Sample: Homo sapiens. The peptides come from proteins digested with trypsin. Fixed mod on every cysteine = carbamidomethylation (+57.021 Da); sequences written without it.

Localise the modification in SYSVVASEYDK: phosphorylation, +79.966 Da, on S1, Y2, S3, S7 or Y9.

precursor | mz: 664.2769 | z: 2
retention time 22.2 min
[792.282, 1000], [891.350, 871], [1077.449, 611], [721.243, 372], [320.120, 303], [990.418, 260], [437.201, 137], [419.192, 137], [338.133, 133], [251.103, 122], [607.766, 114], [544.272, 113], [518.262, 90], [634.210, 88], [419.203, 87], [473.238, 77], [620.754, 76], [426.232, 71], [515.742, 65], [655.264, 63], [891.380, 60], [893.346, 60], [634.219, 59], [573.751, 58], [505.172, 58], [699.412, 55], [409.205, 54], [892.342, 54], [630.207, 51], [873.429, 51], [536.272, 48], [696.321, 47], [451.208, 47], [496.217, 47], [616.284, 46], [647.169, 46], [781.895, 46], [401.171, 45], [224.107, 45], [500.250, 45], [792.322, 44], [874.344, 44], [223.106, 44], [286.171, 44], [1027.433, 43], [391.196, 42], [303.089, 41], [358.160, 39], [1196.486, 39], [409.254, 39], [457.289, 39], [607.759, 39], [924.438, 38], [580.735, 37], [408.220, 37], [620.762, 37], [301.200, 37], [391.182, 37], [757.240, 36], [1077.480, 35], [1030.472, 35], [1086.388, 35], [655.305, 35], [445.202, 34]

Site: Y9. Peptide: SYSVVASEY(+79.97)DK. Ion(s) y3+ at 505.172 and y4+ at 634.210: match for Y9, no match for S7. Supporting ion data: y5+ at 721.243, y6+ at 792.282 and y7+ at 891.350. Fit: Y9, not S3. What is seen for y6+ at 792.282, y7+ at 891.350 and y9+ at 1077.449 fits Y9 and does not fit Y2.

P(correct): 0.99
Peak annotations: a2+ (223.11), b2+ (251.10), b3-H2O+ (320.12), b3+ (338.13), b4-H2O+ (419.19), b4+ (437.20), y3+ (505.17), b5-H2O+ (518.26), b5+ (536.27), y10++ (620.76), y4+ (634.21), precursor-H2O++ (655.26), y5+ (721.24), y6+ (792.28), y7+ (891.35), y8+ (990.42), y9+ (1077.45)